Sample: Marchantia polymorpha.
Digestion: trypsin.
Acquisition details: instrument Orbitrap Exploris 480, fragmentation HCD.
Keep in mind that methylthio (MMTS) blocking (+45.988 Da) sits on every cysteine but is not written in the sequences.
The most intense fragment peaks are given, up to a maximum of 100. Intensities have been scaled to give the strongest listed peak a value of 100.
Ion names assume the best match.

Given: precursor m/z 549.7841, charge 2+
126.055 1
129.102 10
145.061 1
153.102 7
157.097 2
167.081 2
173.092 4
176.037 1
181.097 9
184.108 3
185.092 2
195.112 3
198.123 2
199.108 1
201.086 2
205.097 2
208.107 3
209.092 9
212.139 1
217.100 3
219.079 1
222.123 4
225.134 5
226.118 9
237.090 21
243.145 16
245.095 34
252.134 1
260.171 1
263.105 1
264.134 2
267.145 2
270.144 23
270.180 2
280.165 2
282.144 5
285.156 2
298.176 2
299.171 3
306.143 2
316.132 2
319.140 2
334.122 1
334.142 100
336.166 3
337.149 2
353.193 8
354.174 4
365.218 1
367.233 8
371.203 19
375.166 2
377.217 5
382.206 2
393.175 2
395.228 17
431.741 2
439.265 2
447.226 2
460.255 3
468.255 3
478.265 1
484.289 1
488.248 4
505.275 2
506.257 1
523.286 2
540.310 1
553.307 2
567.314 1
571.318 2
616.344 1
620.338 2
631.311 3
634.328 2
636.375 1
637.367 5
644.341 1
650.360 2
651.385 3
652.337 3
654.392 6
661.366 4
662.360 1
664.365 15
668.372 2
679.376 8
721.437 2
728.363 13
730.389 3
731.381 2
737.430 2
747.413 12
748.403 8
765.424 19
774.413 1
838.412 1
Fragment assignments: int(PS-CO) (157.097); int(PS-H2O) (167.081); y2-CH4SO (173.092); int(PS) (185.092); int(PP) (195.112); int(PM(ox)-CO) (217.100); y2-H2O (219.079); b2-H2O (225.134); b2-NH3 (226.118); y2 (237.090); b2 (243.145); int(PM(ox)) (245.095); int(PPS-H2O) (264.134); y3-CH4SO (270.144); int(PSI-H2O) (280.165); int(PPS) (282.144); int(PSI) (298.176); y3-H2O (316.132); y3 (334.142); b3-H2O (353.193); b3-NH3 (354.174); b3 (371.203); int(PPSI) (395.228); b8 2+ (431.741); y4 (447.226); b4 (468.255); y6-CH4SO (567.314); y6 (631.311); b6-H2O (634.328); b6 (652.337); y7-CH4SO (664.365); y7 (728.363); a7 (737.430); b7-H2O (747.413); b7-NH3 (748.403); b7 (765.424); y8-H2O (838.412)
Best candidate: NKQPPSIPM(ox)A (prob. 99%)
Mods: oxidation on M9 | Molecular formula: C47H79N13O15S | Mass error: -0.3 ppm | Bonds covered: 6 of 9 | Observed mass: 1097.554 Da | Order taken from the database: N1-K2, P5-S6, M9-A10